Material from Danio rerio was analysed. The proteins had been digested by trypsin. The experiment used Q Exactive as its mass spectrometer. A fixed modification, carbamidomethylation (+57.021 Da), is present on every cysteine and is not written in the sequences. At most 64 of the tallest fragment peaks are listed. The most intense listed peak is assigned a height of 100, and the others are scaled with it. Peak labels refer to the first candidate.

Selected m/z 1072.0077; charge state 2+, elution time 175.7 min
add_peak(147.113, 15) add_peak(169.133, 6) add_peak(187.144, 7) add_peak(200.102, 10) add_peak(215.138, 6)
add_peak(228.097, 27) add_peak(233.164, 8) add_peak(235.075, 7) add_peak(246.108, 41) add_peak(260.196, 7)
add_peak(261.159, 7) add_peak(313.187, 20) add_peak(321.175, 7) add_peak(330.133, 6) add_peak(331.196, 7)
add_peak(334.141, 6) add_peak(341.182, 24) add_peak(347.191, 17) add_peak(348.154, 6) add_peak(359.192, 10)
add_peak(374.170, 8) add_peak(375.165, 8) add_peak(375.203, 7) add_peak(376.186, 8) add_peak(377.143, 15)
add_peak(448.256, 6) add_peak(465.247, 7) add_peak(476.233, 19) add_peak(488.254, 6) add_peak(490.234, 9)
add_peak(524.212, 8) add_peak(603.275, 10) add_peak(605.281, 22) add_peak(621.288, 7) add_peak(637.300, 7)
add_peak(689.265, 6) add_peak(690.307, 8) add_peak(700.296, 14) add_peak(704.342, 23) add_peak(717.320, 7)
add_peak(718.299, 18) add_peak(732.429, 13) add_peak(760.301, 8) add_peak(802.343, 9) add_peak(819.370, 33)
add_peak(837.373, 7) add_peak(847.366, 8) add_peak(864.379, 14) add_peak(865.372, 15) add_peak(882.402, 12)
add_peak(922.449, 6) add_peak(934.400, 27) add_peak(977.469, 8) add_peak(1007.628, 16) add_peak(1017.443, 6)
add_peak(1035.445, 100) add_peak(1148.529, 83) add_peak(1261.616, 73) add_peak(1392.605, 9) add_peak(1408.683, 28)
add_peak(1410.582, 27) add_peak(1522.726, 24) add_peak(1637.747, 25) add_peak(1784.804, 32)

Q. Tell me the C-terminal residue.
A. Residue: lysine (K).

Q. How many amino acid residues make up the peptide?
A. 19 residues in total.

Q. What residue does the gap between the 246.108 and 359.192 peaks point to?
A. The gap comes to 113.084. The residue that fits is leucine or isoleucine (L/I), residue mass 113.084.

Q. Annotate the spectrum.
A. 1035.445 -> y9+, 1148.529 -> y10+, 1261.616 -> y11+, 246.108 -> b3+, 819.370 -> y7+, 1784.804 -> y15+, 1408.683 -> y12+, 934.400 -> y8+, 228.097 -> b3-H2O+, 1637.747 -> y14+, 341.182 -> b4-H2O+, 1522.726 -> y13+, 704.342 -> y6+, 605.281 -> y5+, 476.233 -> y4+, 718.299 -> b7-NH3+, 347.191 -> y3+, 377.143 -> int FDN, 147.113 -> y1+, 865.372 -> b8-NH3+, 864.379 -> b8-H2O+, 882.402 -> b8+, 359.192 -> b4+, 603.275 -> b6-H2O+, 802.343 -> y7-NH3+, 524.212 -> int FDNF, 233.164 -> int IF-CO, 977.469 -> b9-H2O+, 376.186 -> int IFD, 331.196 -> a4+, 187.144 -> int TI-CO, 621.288 -> b6+, 375.203 -> int NFL, 717.320 -> b7-H2O+, 261.159 -> int IF, 488.254 -> b5-H2O+, 215.138 -> int TI, 1017.443 -> y9-H2O+

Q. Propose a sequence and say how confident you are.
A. SGTIFDNFLITDDVEEAEK, probability 0.99

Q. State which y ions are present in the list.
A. y1, y3, y4, y5, y6, y7, y8, y9, y10, y11, y12, y13, y14 and y15.

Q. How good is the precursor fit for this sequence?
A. From the calculated m/z, 1072.0075, an error of +0.2 ppm follows.